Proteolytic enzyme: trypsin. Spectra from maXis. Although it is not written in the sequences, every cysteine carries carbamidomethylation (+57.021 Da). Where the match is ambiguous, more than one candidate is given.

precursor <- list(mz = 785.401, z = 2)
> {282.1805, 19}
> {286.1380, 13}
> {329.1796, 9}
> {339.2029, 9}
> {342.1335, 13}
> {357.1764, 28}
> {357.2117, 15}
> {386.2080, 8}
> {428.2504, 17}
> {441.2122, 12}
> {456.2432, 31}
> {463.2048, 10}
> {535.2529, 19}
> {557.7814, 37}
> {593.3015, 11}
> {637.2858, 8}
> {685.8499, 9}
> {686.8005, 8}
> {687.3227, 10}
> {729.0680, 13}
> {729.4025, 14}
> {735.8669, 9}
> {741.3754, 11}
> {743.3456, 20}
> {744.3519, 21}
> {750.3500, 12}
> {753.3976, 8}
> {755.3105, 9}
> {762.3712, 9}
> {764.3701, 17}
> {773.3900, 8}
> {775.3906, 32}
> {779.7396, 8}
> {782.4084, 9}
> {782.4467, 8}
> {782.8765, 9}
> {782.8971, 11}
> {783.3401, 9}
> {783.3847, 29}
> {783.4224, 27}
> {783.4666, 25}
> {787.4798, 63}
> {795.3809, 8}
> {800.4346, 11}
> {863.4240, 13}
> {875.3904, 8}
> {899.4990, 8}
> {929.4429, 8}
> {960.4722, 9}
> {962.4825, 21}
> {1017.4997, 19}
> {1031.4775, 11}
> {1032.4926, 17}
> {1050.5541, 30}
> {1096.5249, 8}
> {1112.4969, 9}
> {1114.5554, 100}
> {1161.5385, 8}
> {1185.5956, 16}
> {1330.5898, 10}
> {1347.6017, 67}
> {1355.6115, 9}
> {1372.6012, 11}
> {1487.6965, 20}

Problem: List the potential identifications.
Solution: VN[Deamidated]GIAPGPIGGTPGM[Oxidation]SK - 0.90 / VN[Deamidated]GIAPGPIGGTP[Oxidation]GMSK - 0.05
Too few site-determining ions to place the modification firmly.

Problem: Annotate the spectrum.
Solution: 282.1805 (int(IAP)) | 286.1380 (int(N[Deamidated]GI)) | 329.1796 (int(IGGT)) | 339.2029 (int(GIAP)) | 357.1764 (int(N[Deamidated]GIA)) | 428.2504 (a5) | 456.2432 (b5) | 535.2529 (y5) | 557.7814 (y12²⁺) | 593.3015 (y13²⁺) | 735.8669 (y16²⁺) | 750.3500 (y8) | 753.3976 (prec-CH4SO²⁺) | 863.4240 (y9) | 960.4722 (y10) | 1017.4997 (y11) | 1050.5541 (y12-CH4SO) | 1114.5554 (y12) | 1185.5956 (y13)

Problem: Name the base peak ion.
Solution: At m/z 1114.5554 the ion is y12, which denotes the last 12 residues (PGPIGGTPGMSK), charge 1+.

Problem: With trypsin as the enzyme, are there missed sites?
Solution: No.

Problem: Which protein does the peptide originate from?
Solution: Peroxisomal 2,4-dienoyl-CoA reductase [(3E)-enoyl-CoA-producing] (At3g12800, Q9LTV6), residues 195 to 211 (not unique: other genes encoding it, 2).